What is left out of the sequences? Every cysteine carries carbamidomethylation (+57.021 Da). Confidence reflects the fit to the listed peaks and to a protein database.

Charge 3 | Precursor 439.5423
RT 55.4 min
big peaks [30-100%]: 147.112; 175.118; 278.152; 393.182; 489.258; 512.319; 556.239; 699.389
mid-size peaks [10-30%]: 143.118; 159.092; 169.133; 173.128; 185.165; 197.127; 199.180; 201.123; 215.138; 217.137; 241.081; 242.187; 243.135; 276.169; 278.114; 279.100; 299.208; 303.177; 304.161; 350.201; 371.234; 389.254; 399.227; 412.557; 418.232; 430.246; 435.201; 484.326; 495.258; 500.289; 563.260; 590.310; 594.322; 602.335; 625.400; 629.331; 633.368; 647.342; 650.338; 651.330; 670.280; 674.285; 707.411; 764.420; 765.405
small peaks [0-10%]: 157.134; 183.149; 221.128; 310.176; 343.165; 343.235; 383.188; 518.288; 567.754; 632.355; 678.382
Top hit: FKLEENYDMK
Confidence: firm, 99%
Modifications: none
Calculated monoisotopic mass: 1315.6118 Da
Precursor error: -5.1 ppm
Explained peaks:
mz,ion
147.112,y1
276.169,b2
278.152,y2
389.254,b3
393.182,y3
500.289,b4-H2O
518.288,b4
556.239,y4
629.331,b5-H2O
647.342,b5
670.280,y5

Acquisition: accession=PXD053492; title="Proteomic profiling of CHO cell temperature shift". The analysed material came from Cricetulus griseus. Experimental condition: strain: CHO-K1 (monoclonal antibody producing); material: cells; medium: SFM-II; treatment: temperature shift to 31 °C. Digestion: trypsin. Spectra were acquired by HCD fragmentation; the instrument was Orbitrap Eclipse.